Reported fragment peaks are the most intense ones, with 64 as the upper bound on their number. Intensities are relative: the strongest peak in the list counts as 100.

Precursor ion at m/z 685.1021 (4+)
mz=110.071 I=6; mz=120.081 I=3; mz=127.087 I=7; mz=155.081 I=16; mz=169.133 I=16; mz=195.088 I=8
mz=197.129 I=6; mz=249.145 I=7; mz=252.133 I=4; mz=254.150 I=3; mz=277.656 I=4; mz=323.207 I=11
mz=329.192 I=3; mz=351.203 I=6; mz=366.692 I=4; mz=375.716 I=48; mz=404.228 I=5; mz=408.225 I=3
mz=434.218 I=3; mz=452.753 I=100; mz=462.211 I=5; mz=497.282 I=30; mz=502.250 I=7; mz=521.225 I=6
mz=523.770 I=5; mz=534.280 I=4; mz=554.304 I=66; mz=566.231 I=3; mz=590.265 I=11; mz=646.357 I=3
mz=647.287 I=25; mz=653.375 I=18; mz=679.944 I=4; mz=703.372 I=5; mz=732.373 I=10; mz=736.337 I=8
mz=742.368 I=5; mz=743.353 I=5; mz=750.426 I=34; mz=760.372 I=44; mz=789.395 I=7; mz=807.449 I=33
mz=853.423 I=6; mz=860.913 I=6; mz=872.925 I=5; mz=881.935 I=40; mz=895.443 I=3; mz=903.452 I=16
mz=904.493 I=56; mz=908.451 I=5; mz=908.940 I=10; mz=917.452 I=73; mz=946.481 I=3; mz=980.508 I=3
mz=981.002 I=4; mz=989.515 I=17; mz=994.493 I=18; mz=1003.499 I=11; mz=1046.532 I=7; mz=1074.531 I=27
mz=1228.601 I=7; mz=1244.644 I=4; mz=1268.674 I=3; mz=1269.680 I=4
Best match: GHN[-17.0265]GLQGLPGLAGLHGDQGAPGPVGPAGPR
Posterior probability: 0.65
Other candidates: GHNGLQ[-17.0265]GLPGLAGLHGDQGAPGPVGPAGPR 0.05
Assignments (first sequence): 329.192 y_3, 497.282 y_5, 249.145 y_5(2+), 554.304 y_6, 277.656 y_6(2+), 653.375 y_7, 750.426 y_8, 375.716 y_8(2+), 807.449 y_9, 404.228 y_9(2+), 904.493 y_10, 452.753 y_10(2+), 989.515 y_22(2+), 195.088 b_2, 462.211 b_5, 590.265 b_6, 647.287 b_7, 760.372 b_8, 1268.674 b_14, 703.372 b_15(2+), 789.395 b_17(2+), 853.423 b_18(2+), 881.935 b_19(2+), 917.452 b_20(2+), 994.493 b_22(2+), 980.508 y_22-H2O(2+), 981.002 y_22-NH3(2+), 742.368 b_8-H2O, 743.353 b_8-NH3, 872.925 b_19-H2O(2+), 908.451 b_20-H2O(2+), 908.940 b_20-NH3(2+), 732.373 a_8, 127.087 internal PG-CO, 155.081 internal PG, 169.133 internal PV-CO, 197.129 internal PV, 252.133 internal PGP, 254.150 internal GPV, 351.203 internal PGPV, 408.225 internal PGPVG, 110.071 immonium H, 1269.680 b_14+i

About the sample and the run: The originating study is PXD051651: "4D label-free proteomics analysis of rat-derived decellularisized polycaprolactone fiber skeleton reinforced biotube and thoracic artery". The sample under study is from Rattus norvegicus. Decellularized scaffolds trypsin-digested; peptides separated on EASY-nLC 1000 nano-UHPLC, NSI ionization, analysed label-free (4D) on Orbitrap Exploris 480. Recorded for this sample: material: decellularized polycaprolactone fiber reinforced biotube. The digestion used trypsin. Dissociation method: HCD.